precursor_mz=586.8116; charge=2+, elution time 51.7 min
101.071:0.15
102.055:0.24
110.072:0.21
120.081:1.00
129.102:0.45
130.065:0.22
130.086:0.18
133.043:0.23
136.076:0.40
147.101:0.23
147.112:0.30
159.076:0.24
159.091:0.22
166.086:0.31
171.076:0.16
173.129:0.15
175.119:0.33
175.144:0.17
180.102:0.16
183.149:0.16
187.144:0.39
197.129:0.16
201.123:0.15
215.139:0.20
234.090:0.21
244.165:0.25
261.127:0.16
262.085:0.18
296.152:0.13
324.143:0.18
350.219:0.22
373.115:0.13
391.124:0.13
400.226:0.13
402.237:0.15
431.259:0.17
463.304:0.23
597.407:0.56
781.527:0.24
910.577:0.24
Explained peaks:
  166.086 y(1)
  350.219 b(3)
  463.304 b(4)
  110.072 imm H
  120.081 imm F
  133.043 imm C(cam)
First choice: LVHLPSC(cam)TVF 0.50; alternatively something else 0.50
Neutral mass: 1171.609 Da

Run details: Source species: Homo sapiens. Proteins were subjected to digestion with trypsin. MS2 spectra: HCD, acquired on Q Exactive.